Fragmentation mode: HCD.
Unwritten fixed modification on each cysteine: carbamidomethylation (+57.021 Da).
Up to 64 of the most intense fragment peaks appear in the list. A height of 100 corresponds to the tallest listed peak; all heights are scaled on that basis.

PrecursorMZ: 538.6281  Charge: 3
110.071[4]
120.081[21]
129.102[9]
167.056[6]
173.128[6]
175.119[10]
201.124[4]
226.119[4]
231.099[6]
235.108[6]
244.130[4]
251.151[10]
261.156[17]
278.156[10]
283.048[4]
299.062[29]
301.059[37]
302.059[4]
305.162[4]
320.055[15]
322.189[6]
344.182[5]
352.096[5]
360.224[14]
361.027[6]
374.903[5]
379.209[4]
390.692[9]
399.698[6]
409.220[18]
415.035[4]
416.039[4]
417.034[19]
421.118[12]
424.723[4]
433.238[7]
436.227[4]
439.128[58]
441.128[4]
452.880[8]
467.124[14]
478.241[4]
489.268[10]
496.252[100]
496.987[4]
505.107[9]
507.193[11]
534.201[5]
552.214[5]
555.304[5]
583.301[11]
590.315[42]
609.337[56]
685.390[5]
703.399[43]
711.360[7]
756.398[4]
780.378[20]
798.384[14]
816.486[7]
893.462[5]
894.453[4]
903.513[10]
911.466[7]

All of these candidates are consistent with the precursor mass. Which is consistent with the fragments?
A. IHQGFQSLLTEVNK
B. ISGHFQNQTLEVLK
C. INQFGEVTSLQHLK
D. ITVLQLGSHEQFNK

A = IHQGFQSLLTEVNK.

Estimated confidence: very high, 99%
Marked peaks: 261.156 [y(2)] | 360.224 [y(3)] | 489.268 [y(4)] | 590.315 [y(5)] | 703.399 [y(6)] | 816.486 [y(7)] | 903.513 [y(8)] | 251.151 [b(2)] | 379.209 [b(3)] | 436.227 [b(4)] | 583.301 [b(5)] | 711.360 [b(6)] | 798.384 [b(7)] | 399.698 [b(7)^2] | 911.466 [b(8)] | 129.102 [y(1)-H2O] | 244.130 [y(2)-NH3] | 685.390 [y(6)-H2O] | 609.337 [y(11)-H2O^2] | 780.378 [b(7)-H2O] | 390.692 [b(7)-H2O^2] | 893.462 [b(8)-H2O] | 894.453 [b(8)-NH3] | 555.304 [a(5)] | 173.128 [int SL-CO] | 201.124 [int SL] | 231.099 [int TE] | 344.182 [int LTE] | 110.071 [Imm-H] | 120.081 [Imm-F]